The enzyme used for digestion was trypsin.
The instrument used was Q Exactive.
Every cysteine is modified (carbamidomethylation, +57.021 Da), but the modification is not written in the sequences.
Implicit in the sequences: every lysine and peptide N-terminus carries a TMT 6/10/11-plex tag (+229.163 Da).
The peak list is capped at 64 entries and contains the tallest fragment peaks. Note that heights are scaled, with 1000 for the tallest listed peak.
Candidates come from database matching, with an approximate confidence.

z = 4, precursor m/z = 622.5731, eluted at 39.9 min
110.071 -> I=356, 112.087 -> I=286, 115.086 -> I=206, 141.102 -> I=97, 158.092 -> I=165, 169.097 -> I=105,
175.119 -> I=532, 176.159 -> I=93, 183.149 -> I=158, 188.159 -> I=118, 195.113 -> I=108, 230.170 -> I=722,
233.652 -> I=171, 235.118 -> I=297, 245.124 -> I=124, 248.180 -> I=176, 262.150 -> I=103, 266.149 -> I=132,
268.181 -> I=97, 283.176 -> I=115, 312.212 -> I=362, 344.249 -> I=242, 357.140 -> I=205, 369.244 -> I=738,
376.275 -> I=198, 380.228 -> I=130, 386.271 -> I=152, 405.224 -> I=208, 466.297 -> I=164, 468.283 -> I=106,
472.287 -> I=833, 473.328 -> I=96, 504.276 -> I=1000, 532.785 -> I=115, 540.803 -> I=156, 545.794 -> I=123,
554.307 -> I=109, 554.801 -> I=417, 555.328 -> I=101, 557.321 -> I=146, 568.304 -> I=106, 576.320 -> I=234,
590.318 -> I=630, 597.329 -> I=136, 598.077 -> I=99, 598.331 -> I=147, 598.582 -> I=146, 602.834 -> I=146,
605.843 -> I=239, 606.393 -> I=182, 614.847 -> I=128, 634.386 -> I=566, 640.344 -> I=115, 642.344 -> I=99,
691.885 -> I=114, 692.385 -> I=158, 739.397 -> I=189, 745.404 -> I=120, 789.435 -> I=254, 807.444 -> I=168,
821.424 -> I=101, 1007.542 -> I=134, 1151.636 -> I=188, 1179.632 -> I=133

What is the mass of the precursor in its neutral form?
With 1.00728 as the proton mass, (m/z − 1.00728) × 4 = 2486.263 Da.

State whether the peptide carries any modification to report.
Yes, specifically phosphorylation on T17.

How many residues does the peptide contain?
21 amino acid residues.

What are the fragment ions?
y1 175.119
y2 262.150
y4 472.287
b1 386.271
b8 1007.542
b8²⁺ 504.276
b9²⁺ 554.801
b10 1179.632
b10²⁺ 590.318
y1-NH3 158.092
y2-NH3 245.124
y5-H3PO4 555.328
y6-H3PO4 692.385
y7-H3PO4 789.435
y10-H3PO4²⁺ 557.321
y11-H3PO4²⁺ 605.843
y13-H3PO4²⁺ 691.885
y16-H3PO4²⁺ 821.424
b2-NH3 466.297
b2-NH3²⁺ 233.652
b4-NH3 634.386
b9-H2O²⁺ 545.794
a10 1151.636
precursor-H3PO4⁴⁺ 598.077
internal PA-CO 141.102
internal PA 169.097
internal PP 195.113
internal PH 235.118
internal PPA 266.149
internal PSGD 357.140
immonium H 110.071
immonium R-NH3 112.087
intact tag 230.170
precursor-H3PO4⁴⁺ isotope 598.331
precursor-H3PO4⁴⁺ 2nd isotope 598.582

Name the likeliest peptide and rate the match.
RPPAPSGDTAPPARPHT[+79.9663]PLSR [secure]

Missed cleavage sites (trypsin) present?
It has none.